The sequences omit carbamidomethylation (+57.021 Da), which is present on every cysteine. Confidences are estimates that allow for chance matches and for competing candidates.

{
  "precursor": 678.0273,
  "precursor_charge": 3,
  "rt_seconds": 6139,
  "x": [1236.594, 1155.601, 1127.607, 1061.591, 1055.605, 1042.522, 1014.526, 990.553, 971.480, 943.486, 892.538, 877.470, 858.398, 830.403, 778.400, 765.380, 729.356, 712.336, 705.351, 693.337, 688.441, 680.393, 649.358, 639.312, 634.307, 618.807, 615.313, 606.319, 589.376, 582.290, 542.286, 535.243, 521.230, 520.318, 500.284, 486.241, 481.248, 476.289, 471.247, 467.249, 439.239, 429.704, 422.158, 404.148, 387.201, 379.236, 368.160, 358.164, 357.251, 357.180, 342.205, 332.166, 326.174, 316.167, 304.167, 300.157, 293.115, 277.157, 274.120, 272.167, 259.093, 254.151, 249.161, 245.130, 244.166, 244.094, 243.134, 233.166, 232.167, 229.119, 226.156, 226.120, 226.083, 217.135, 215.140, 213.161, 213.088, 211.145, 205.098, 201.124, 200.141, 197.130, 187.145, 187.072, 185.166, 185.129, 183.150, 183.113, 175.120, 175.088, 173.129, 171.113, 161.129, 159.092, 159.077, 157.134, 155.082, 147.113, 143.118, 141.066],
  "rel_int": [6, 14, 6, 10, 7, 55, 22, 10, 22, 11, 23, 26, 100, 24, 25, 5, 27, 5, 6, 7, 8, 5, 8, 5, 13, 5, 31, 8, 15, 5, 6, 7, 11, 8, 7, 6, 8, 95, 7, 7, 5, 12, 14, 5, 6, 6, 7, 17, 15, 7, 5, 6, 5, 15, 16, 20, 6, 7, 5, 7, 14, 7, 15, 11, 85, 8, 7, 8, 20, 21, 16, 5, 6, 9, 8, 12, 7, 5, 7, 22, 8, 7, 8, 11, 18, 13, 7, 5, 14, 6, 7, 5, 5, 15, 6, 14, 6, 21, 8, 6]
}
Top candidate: TREIDNELAIVEEYLPK
Reliability: 99%
PTMs: none
Formula: C90H146N22O31
Mass error: +3.8 ppm
Matched intensity: 48%
Backbone bonds with an ion: 14 of 16
Precursor neutral mass: 2031.060 Da
Order not fixed by the main ion series: T1-E3
What each peak is:
  147.113 y1+
  244.166 y2+
  357.251 y3+
  520.318 y4+
  649.358 y5+
  778.400 y6+
  877.470 y7+
  439.239 y7++
  990.553 y8+
  1061.591 y9+
  387.201 b3+
  500.284 b4+
  615.313 b5+
  729.356 b6+
  858.398 b7+
  429.704 b7++
  971.480 b8+
  486.241 b8++
  1042.522 b9+
  1155.601 b10+
  943.486 b16++
  226.156 y2-H2O+
  830.403 a7+
  1014.526 a9+
  1127.607 a10+
  342.205 internal IVE
  357.180 internal NEL
  358.164 internal EID
  404.148 internal EEY-H2O
  422.158 internal EEY
  471.247 internal IVEE
  521.230 internal VEEY
  535.243 internal EEYL

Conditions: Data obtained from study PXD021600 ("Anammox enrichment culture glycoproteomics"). Species in the dataset: Candidatus Kuenenia stuttgartensis and Candidatus Brocadia sapporoensis. The sample: material: enrichment culture biomass. enzyme=trypsin. Run on Q Exactive, fragmented with HCD.